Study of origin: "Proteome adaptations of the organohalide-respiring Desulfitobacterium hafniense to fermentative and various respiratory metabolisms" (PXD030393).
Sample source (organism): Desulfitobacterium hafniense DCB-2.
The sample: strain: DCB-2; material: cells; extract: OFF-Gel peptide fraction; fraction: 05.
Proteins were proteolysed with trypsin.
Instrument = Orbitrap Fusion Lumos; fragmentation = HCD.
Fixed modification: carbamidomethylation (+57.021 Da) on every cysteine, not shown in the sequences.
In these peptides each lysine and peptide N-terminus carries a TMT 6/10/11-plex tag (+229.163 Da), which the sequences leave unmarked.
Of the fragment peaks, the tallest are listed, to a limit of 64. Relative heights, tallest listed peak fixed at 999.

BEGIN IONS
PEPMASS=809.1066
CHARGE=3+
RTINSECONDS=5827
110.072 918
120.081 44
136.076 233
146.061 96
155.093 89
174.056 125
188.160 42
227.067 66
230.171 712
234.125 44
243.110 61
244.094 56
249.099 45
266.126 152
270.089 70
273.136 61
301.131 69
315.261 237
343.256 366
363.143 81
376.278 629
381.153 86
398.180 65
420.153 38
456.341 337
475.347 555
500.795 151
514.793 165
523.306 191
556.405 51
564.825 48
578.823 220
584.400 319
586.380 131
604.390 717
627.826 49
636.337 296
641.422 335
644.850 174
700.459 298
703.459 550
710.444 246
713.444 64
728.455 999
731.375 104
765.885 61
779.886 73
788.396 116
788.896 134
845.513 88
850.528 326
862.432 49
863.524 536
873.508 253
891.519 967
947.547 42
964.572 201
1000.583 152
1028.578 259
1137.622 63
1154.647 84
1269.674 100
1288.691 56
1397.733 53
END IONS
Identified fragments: 376.278 [y1 +K], 475.347 [y2 +V], 604.390 [y3 +E], 703.459 [y4 +V], 850.528 [y5 +F], 964.572 [y6 +N], 1154.647 [y7 +W[Trp->Kynurenin]], 1269.674 [y8 +D], 1397.733 [y9 +Q], 343.256 [b1 +I], 456.341 [b2 +L], 584.400 [b3 +Q], 641.422 [b4 +G], 728.455 [b5 +S], 891.519 [b6 +Y], 1028.578 [b7 +H], 514.793 [b7++], 578.823 [b8++ +Q], 636.337 [b9++ +D], 731.375 [b10++ +W[Trp->Kynurenin]], 788.396 [b11++ +N], 586.380 [y3-H2O], 947.547 [y6-NH3], 1137.622 [y7-NH3], 710.444 [b5-H2O], 873.508 [b6-H2O], 627.826 [b9-NH3++], 779.886 [b11-NH3++], 315.261 [a1], 556.405 [a3], 700.459 [a5], 863.524 [a6], 1000.583 [a7], 244.094 [int(QD)], 266.126 [int(HQ)], 273.136 [int(YH-CO)], 301.131 [int(YH)], 381.153 [int(HQD)], 420.153 [int(DW[Trp->Kynurenin]N)], 110.072 [imm. H], 120.081 [imm. F], 136.076 [imm. Y], 230.171 [tag ion], 788.896 [b11++ isotope]
Interpretation: ILQGSYHQDW[Trp->Kynurenin]NFVEVK
Confidence in the match: 90%
Modifications: oxidation to kynurenine on W10 | Formula: C106[13C]8H171N25[15N]2O31 | Error: +5.6 ppm | Intensity explained: 88% | Cleavages seen: 15 of 15 | Source protein: Beta-lactamase domain protein (Dhaf_1187, B8G130) | Protein positions: 109-124 | Precursor neutral mass: 2424.298 Da | Residues whose order the peaks leave open: none